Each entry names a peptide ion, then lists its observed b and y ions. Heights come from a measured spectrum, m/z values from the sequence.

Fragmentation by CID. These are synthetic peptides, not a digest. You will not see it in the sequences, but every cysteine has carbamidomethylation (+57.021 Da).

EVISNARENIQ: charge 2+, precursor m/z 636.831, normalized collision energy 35
mass_to_charge = 229.118, abundance = 20, annotation = b2; mass_to_charge = 342.202, abundance = 14, annotation = b3; mass_to_charge = 385.711, abundance = 2, annotation = b7(2+); mass_to_charge = 422.717, abundance = 3, annotation = y7(2+); mass_to_charge = 429.234, abundance = 7, annotation = b4; mass_to_charge = 466.233, abundance = 25, annotation = y8(2+); mass_to_charge = 507.254, abundance = 7, annotation = b9(2+); mass_to_charge = 522.775, abundance = 97, annotation = y9(2+)
mass_to_charge = 543.277, abundance = 6, annotation = b5; mass_to_charge = 563.796, abundance = 2, annotation = b10(2+); mass_to_charge = 572.309, abundance = 2, annotation = y10(2+); mass_to_charge = 614.314, abundance = 20, annotation = b6; mass_to_charge = 659.347, abundance = 75, annotation = y5; mass_to_charge = 730.384, abundance = 62, annotation = y6; mass_to_charge = 844.427, abundance = 40, annotation = y7; mass_to_charge = 931.459, abundance = 100, annotation = y8
mass_to_charge = 1044.543, abundance = 26, annotation = y9

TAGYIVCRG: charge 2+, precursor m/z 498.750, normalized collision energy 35
mass_to_charge = 173.092, abundance = 19, annotation = b2; mass_to_charge = 230.114, abundance = 13, annotation = b3; mass_to_charge = 232.140, abundance = 5, annotation = y2; mass_to_charge = 302.665, abundance = 3, annotation = y5(2+); mass_to_charge = 384.197, abundance = 4, annotation = y6(2+); mass_to_charge = 392.171, abundance = 36, annotation = y3; mass_to_charge = 393.177, abundance = 55, annotation = b4; mass_to_charge = 412.708, abundance = 15, annotation = y7(2+)
mass_to_charge = 448.226, abundance = 8, annotation = y8(2+); mass_to_charge = 461.234, abundance = 36, annotation = b8(2+); mass_to_charge = 491.239, abundance = 96, annotation = y4; mass_to_charge = 506.261, abundance = 15, annotation = b5; mass_to_charge = 604.324, abundance = 100, annotation = y5; mass_to_charge = 605.329, abundance = 38, annotation = b6; mass_to_charge = 765.360, abundance = 3, annotation = b7; mass_to_charge = 767.387, abundance = 11, annotation = y6
mass_to_charge = 824.408, abundance = 66, annotation = y7; mass_to_charge = 895.445, abundance = 1, annotation = y8

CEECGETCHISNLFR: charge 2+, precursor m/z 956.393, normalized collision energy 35
mass_to_charge = 290.081, abundance = 2, annotation = b2; mass_to_charge = 322.187, abundance = 7, annotation = y2; mass_to_charge = 419.123, abundance = 9, annotation = b3; mass_to_charge = 435.271, abundance = 9, annotation = y3; mass_to_charge = 549.314, abundance = 13, annotation = y4; mass_to_charge = 579.154, abundance = 5, annotation = b4; mass_to_charge = 636.346, abundance = 100, annotation = y5; mass_to_charge = 638.809, abundance = 3, annotation = y10(2+)
mass_to_charge = 667.320, abundance = 4, annotation = y11(2+); mass_to_charge = 682.239, abundance = 2, annotation = b11(2+); mass_to_charge = 739.261, abundance = 4, annotation = b12(2+); mass_to_charge = 747.335, abundance = 36, annotation = y12(2+); mass_to_charge = 749.430, abundance = 41, annotation = y6; mass_to_charge = 765.218, abundance = 10, annotation = b6; mass_to_charge = 795.803, abundance = 2, annotation = b13(2+); mass_to_charge = 811.856, abundance = 40, annotation = y13(2+)
mass_to_charge = 866.266, abundance = 5, annotation = b7; mass_to_charge = 869.337, abundance = 3, annotation = b14(2+); mass_to_charge = 876.377, abundance = 5, annotation = y14(2+); mass_to_charge = 886.489, abundance = 41, annotation = y7; mass_to_charge = 1026.296, abundance = 4, annotation = b8; mass_to_charge = 1046.520, abundance = 32, annotation = y8; mass_to_charge = 1147.568, abundance = 55, annotation = y9; mass_to_charge = 1163.355, abundance = 24, annotation = b9
mass_to_charge = 1276.439, abundance = 58, annotation = b10; mass_to_charge = 1333.632, abundance = 29, annotation = y11; mass_to_charge = 1363.471, abundance = 9, annotation = b11; mass_to_charge = 1477.514, abundance = 6, annotation = b12; mass_to_charge = 1493.662, abundance = 13, annotation = y12; mass_to_charge = 1590.598, abundance = 7, annotation = b13; mass_to_charge = 1622.705, abundance = 5, annotation = y13; mass_to_charge = 1737.667, abundance = 11, annotation = b14

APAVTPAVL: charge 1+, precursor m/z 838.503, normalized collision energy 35
mass_to_charge = 339.203, abundance = 4, annotation = b4; mass_to_charge = 399.260, abundance = 30, annotation = y4; mass_to_charge = 440.250, abundance = 37, annotation = b5; mass_to_charge = 500.308, abundance = 15, annotation = y5; mass_to_charge = 537.303, abundance = 2, annotation = b6; mass_to_charge = 599.376, abundance = 3, annotation = y6; mass_to_charge = 608.340, abundance = 15, annotation = b7; mass_to_charge = 707.409, abundance = 100, annotation = b8
mass_to_charge = 767.466, abundance = 2, annotation = y8

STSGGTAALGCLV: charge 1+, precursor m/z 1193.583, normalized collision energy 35
mass_to_charge = 561.307, abundance = 22, annotation = y5; mass_to_charge = 562.247, abundance = 7, annotation = b7; mass_to_charge = 632.344, abundance = 26, annotation = y6; mass_to_charge = 633.284, abundance = 11, annotation = b8; mass_to_charge = 703.381, abundance = 12, annotation = y7; mass_to_charge = 746.368, abundance = 11, annotation = b9; mass_to_charge = 803.389, abundance = 5, annotation = b10; mass_to_charge = 804.428, abundance = 14, annotation = y8
mass_to_charge = 861.450, abundance = 8, annotation = y9; mass_to_charge = 918.471, abundance = 22, annotation = y10; mass_to_charge = 963.420, abundance = 48, annotation = b11; mass_to_charge = 1005.503, abundance = 41, annotation = y11; mass_to_charge = 1076.504, abundance = 100, annotation = b12; mass_to_charge = 1106.551, abundance = 1, annotation = y12

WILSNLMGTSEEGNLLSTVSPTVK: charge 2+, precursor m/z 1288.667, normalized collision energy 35
mass_to_charge = 413.255, abundance = 3, annotation = b3; mass_to_charge = 444.282, abundance = 26, annotation = y4; mass_to_charge = 500.287, abundance = 2, annotation = b4; mass_to_charge = 531.314, abundance = 55, annotation = y5; mass_to_charge = 614.330, abundance = 6, annotation = b5; mass_to_charge = 630.382, abundance = 12, annotation = y6; mass_to_charge = 672.872, abundance = 2, annotation = y13(2+); mass_to_charge = 727.414, abundance = 14, annotation = b6
mass_to_charge = 731.430, abundance = 27, annotation = y7; mass_to_charge = 737.393, abundance = 2, annotation = y14(2+); mass_to_charge = 780.909, abundance = 3, annotation = y15(2+); mass_to_charge = 818.462, abundance = 76, annotation = y8; mass_to_charge = 831.433, abundance = 2, annotation = y16(2+); mass_to_charge = 858.454, abundance = 19, annotation = b7; mass_to_charge = 859.944, abundance = 10, annotation = y17(2+); mass_to_charge = 915.476, abundance = 7, annotation = b8
mass_to_charge = 925.464, abundance = 3, annotation = y18(2+); mass_to_charge = 931.546, abundance = 36, annotation = y9; mass_to_charge = 982.006, abundance = 5, annotation = y19(2+); mass_to_charge = 1016.523, abundance = 8, annotation = b9; mass_to_charge = 1044.630, abundance = 22, annotation = y10; mass_to_charge = 1082.544, abundance = 10, annotation = y21(2+); mass_to_charge = 1103.555, abundance = 5, annotation = b10; mass_to_charge = 1139.086, abundance = 22, annotation = y22(2+)
mass_to_charge = 1158.673, abundance = 13, annotation = y11; mass_to_charge = 1195.628, abundance = 3, annotation = y23(2+); mass_to_charge = 1215.694, abundance = 59, annotation = y12; mass_to_charge = 1232.598, abundance = 9, annotation = b11; mass_to_charge = 1344.737, abundance = 46, annotation = y13; mass_to_charge = 1361.641, abundance = 10, annotation = b12; mass_to_charge = 1418.662, abundance = 3, annotation = b13; mass_to_charge = 1473.780, abundance = 30, annotation = y14
mass_to_charge = 1532.705, abundance = 6, annotation = b14; mass_to_charge = 1560.812, abundance = 69, annotation = y15; mass_to_charge = 1645.789, abundance = 9, annotation = b15; mass_to_charge = 1661.859, abundance = 20, annotation = y16; mass_to_charge = 1718.881, abundance = 100, annotation = y17; mass_to_charge = 1758.873, abundance = 16, annotation = b16; mass_to_charge = 1845.905, abundance = 8, annotation = b17; mass_to_charge = 1849.921, abundance = 39, annotation = y18
mass_to_charge = 1946.953, abundance = 3, annotation = b18; mass_to_charge = 1963.005, abundance = 10, annotation = y19

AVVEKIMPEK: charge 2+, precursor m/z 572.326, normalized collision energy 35
mass_to_charge = 171.113, abundance = 4, annotation = b2; mass_to_charge = 270.181, abundance = 5, annotation = b3; mass_to_charge = 276.155, abundance = 3, annotation = y2; mass_to_charge = 309.170, abundance = 7, annotation = y5(2+); mass_to_charge = 373.208, abundance = 39, annotation = y3; mass_to_charge = 386.225, abundance = 1, annotation = b7(2+); mass_to_charge = 399.224, abundance = 8, annotation = b4; mass_to_charge = 437.739, abundance = 6, annotation = y7(2+)
mass_to_charge = 487.273, abundance = 100, annotation = y8(2+); mass_to_charge = 499.273, abundance = 2, annotation = b9(2+); mass_to_charge = 504.249, abundance = 25, annotation = y4; mass_to_charge = 527.319, abundance = 8, annotation = b5; mass_to_charge = 536.807, abundance = 16, annotation = y9(2+); mass_to_charge = 617.333, abundance = 27, annotation = y5; mass_to_charge = 640.403, abundance = 16, annotation = b6; mass_to_charge = 745.428, abundance = 24, annotation = y6
mass_to_charge = 771.443, abundance = 32, annotation = b7; mass_to_charge = 868.496, abundance = 3, annotation = b8; mass_to_charge = 874.470, abundance = 30, annotation = y7; mass_to_charge = 973.539, abundance = 35, annotation = y8; mass_to_charge = 997.539, abundance = 15, annotation = b9

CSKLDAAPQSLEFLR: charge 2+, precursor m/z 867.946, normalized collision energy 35
mass_to_charge = 376.165, abundance = 2, annotation = b3; mass_to_charge = 435.271, abundance = 5, annotation = y3; mass_to_charge = 489.249, abundance = 5, annotation = b4; mass_to_charge = 564.314, abundance = 5, annotation = y4; mass_to_charge = 586.292, abundance = 4, annotation = b11(2+); mass_to_charge = 604.276, abundance = 13, annotation = b5; mass_to_charge = 675.313, abundance = 9, annotation = b6; mass_to_charge = 677.398, abundance = 4, annotation = y5
mass_to_charge = 744.414, abundance = 18, annotation = y13(2+); mass_to_charge = 746.350, abundance = 35, annotation = b7; mass_to_charge = 764.430, abundance = 5, annotation = y6; mass_to_charge = 787.930, abundance = 2, annotation = y14(2+); mass_to_charge = 971.461, abundance = 9, annotation = b9; mass_to_charge = 989.541, abundance = 100, annotation = y8; mass_to_charge = 1060.579, abundance = 27, annotation = y9; mass_to_charge = 1131.616, abundance = 33, annotation = y10
mass_to_charge = 1171.578, abundance = 4, annotation = b11; mass_to_charge = 1246.643, abundance = 33, annotation = y11; mass_to_charge = 1300.620, abundance = 4, annotation = b12; mass_to_charge = 1359.727, abundance = 18, annotation = y12; mass_to_charge = 1560.773, abundance = 4, annotation = b14

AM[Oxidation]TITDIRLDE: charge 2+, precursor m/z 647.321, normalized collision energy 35
mass_to_charge = 219.080, abundance = 13, annotation = b2; mass_to_charge = 263.087, abundance = 5, annotation = y2; mass_to_charge = 320.127, abundance = 13, annotation = b3; mass_to_charge = 376.171, abundance = 6, annotation = y3; mass_to_charge = 431.219, abundance = 2, annotation = y7(2+); mass_to_charge = 433.212, abundance = 14, annotation = b4; mass_to_charge = 459.739, abundance = 3, annotation = b8(2+); mass_to_charge = 516.281, abundance = 21, annotation = b9(2+)
mass_to_charge = 532.273, abundance = 51, annotation = y4; mass_to_charge = 534.259, abundance = 6, annotation = b5; mass_to_charge = 538.285, abundance = 3, annotation = y9(2+); mass_to_charge = 573.795, abundance = 41, annotation = b10(2+); mass_to_charge = 611.803, abundance = 3, annotation = y10(2+); mass_to_charge = 760.384, abundance = 29, annotation = y6; mass_to_charge = 762.370, abundance = 16, annotation = b7; mass_to_charge = 861.431, abundance = 100, annotation = y7
mass_to_charge = 918.471, abundance = 18, annotation = b8; mass_to_charge = 974.515, abundance = 25, annotation = y8; mass_to_charge = 1031.555, abundance = 15, annotation = b9; mass_to_charge = 1075.563, abundance = 64, annotation = y9; mass_to_charge = 1146.582, abundance = 5, annotation = b10

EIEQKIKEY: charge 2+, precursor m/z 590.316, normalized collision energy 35
mass_to_charge = 182.081, abundance = 6, annotation = y1; mass_to_charge = 243.134, abundance = 6, annotation = b2; mass_to_charge = 311.124, abundance = 12, annotation = y2; mass_to_charge = 371.211, abundance = 6, annotation = b6(2+); mass_to_charge = 404.732, abundance = 12, annotation = y6(2+); mass_to_charge = 439.219, abundance = 41, annotation = y3; mass_to_charge = 469.253, abundance = 18, annotation = y7(2+); mass_to_charge = 500.235, abundance = 100, annotation = b4
mass_to_charge = 525.795, abundance = 24, annotation = y8(2+); mass_to_charge = 552.303, abundance = 24, annotation = y4; mass_to_charge = 628.330, abundance = 12, annotation = b5; mass_to_charge = 680.398, abundance = 24, annotation = y5; mass_to_charge = 741.414, abundance = 29, annotation = b6; mass_to_charge = 808.456, abundance = 18, annotation = y6; mass_to_charge = 869.509, abundance = 24, annotation = b7; mass_to_charge = 937.499, abundance = 29, annotation = y7

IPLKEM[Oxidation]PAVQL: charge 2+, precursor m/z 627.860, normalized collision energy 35
mass_to_charge = 211.144, abundance = 2, annotation = b2; mass_to_charge = 260.160, abundance = 21, annotation = y2; mass_to_charge = 324.228, abundance = 3, annotation = b3; mass_to_charge = 359.229, abundance = 7, annotation = y3; mass_to_charge = 448.749, abundance = 9, annotation = b8(2+); mass_to_charge = 452.323, abundance = 4, annotation = b4; mass_to_charge = 466.250, abundance = 1, annotation = y8(2+); mass_to_charge = 498.283, abundance = 19, annotation = b9(2+)
mass_to_charge = 527.319, abundance = 31, annotation = y5; mass_to_charge = 562.313, abundance = 100, annotation = b10(2+); mass_to_charge = 571.318, abundance = 77, annotation = y10(2+); mass_to_charge = 581.366, abundance = 5, annotation = b5; mass_to_charge = 674.354, abundance = 3, annotation = y6; mass_to_charge = 728.401, abundance = 31, annotation = b6; mass_to_charge = 803.397, abundance = 2, annotation = y7; mass_to_charge = 825.454, abundance = 1, annotation = b7
mass_to_charge = 896.491, abundance = 18, annotation = b8; mass_to_charge = 931.492, abundance = 16, annotation = y8; mass_to_charge = 995.559, abundance = 71, annotation = b9; mass_to_charge = 1044.576, abundance = 6, annotation = y9; mass_to_charge = 1141.629, abundance = 3, annotation = y10

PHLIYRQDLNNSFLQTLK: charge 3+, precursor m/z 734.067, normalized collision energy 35
mass_to_charge = 235.119, abundance = 14, annotation = b2; mass_to_charge = 260.197, abundance = 2, annotation = y2; mass_to_charge = 348.203, abundance = 4, annotation = b3; mass_to_charge = 361.245, abundance = 3, annotation = y3; mass_to_charge = 375.231, abundance = 2, annotation = y6(2+); mass_to_charge = 390.729, abundance = 2, annotation = b6(2+); mass_to_charge = 418.747, abundance = 2, annotation = y7(2+); mass_to_charge = 454.759, abundance = 1, annotation = b7(2+)
mass_to_charge = 461.287, abundance = 4, annotation = b4; mass_to_charge = 475.769, abundance = 2, annotation = y8(2+); mass_to_charge = 489.303, abundance = 4, annotation = y4; mass_to_charge = 512.272, abundance = 5, annotation = b8(2+); mass_to_charge = 532.790, abundance = 2, annotation = y9(2+); mass_to_charge = 568.814, abundance = 8, annotation = b9(2+); mass_to_charge = 589.332, abundance = 3, annotation = y10(2+); mass_to_charge = 602.387, abundance = 11, annotation = y5
mass_to_charge = 624.350, abundance = 6, annotation = b5; mass_to_charge = 625.836, abundance = 5, annotation = b10(2+); mass_to_charge = 646.846, abundance = 10, annotation = y11(2+); mass_to_charge = 682.857, abundance = 18, annotation = b11(2+); mass_to_charge = 710.875, abundance = 17, annotation = y12(2+); mass_to_charge = 726.373, abundance = 6, annotation = b12(2+); mass_to_charge = 749.456, abundance = 4, annotation = y6; mass_to_charge = 780.452, abundance = 4, annotation = b6
mass_to_charge = 788.926, abundance = 3, annotation = y13(2+); mass_to_charge = 799.907, abundance = 7, annotation = b13(2+); mass_to_charge = 836.488, abundance = 6, annotation = y7; mass_to_charge = 856.449, abundance = 8, annotation = b14(2+); mass_to_charge = 870.457, abundance = 19, annotation = y14(2+); mass_to_charge = 908.510, abundance = 5, annotation = b7; mass_to_charge = 920.479, abundance = 11, annotation = b15(2+); mass_to_charge = 926.999, abundance = 54, annotation = y15(2+)
mass_to_charge = 950.531, abundance = 6, annotation = y8; mass_to_charge = 971.003, abundance = 9, annotation = b16(2+); mass_to_charge = 983.541, abundance = 100, annotation = y16(2+); mass_to_charge = 1023.537, abundance = 4, annotation = b8; mass_to_charge = 1027.545, abundance = 9, annotation = b17(2+); mass_to_charge = 1052.071, abundance = 8, annotation = y17(2+); mass_to_charge = 1064.573, abundance = 4, annotation = y9; mass_to_charge = 1136.621, abundance = 1, annotation = b9
mass_to_charge = 1177.658, abundance = 3, annotation = y10; mass_to_charge = 1292.684, abundance = 2, annotation = y11